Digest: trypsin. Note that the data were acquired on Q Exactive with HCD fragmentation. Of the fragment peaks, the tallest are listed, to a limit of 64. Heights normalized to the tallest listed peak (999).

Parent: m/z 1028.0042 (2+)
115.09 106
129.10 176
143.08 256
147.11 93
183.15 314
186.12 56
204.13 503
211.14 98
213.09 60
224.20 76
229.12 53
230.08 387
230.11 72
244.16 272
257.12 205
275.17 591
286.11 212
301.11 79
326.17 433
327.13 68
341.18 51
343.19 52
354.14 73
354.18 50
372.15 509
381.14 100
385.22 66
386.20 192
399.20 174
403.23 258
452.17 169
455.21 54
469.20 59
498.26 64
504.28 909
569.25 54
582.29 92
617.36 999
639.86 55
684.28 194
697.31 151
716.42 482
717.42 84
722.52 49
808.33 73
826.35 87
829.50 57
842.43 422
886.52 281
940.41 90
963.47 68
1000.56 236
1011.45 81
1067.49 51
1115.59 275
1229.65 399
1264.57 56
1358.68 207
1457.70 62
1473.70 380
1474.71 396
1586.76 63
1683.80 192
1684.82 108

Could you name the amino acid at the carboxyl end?
Lysine (K)

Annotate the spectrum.
- a2, 115.09
- y1-H2O, 129.10
- b2, 143.08
- y1, 147.11
- int PI-CO, 183.15
- y2-H2O, 186.12
- y2, 204.13
- int PI, 211.14
- int DP, 213.09
- int ID, 229.12
- int ND, 230.08
- int TQ, 230.11
- b3, 257.12
- y3, 275.17
- int AND, 301.11
- int DPI, 326.17
- int NDP, 327.13
- int LTQ, 343.19
- b4-H2O, 354.14
- b4, 372.15
- y4-H2O, 385.22
- y4-NH3, 386.20
- y4, 403.23
- b5-NH3, 452.17
- int PIDE, 455.21
- b5, 469.20
- y5, 504.28
- int PIDEN, 569.25
- b6, 582.29
- y6, 617.36
- int PIDEND, 684.28
- b7, 697.31
- y7, 716.42
- b8-H2O, 808.33
- b8, 826.35
- y8, 829.50
- y16++, 842.43
- y9, 886.52
- b9, 940.41
- y11, 1115.59
- y12, 1229.65
- y13, 1358.68
- y14, 1473.70
- y14 M+1, 1474.71

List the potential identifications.
AANDPIDENDNGLVLTQAGK
How sure: high, 99%
Alternatives: none found

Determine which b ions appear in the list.
b2, b3, b4, b5, b6, b7, b8 and b9.

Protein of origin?
Calnexin (cnxA, Q55BA8, Dictyostelium discoideum), residues 58 to 77 (other genes whose proteins hold it: 1).

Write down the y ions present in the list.
y1, y2, y3, y4, y5, y6, y7, y8, y9, y11, y12, y13, y14 and y16.

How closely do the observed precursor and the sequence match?
Against the calculated m/z of 1028.0031, the error is +1.1 ppm.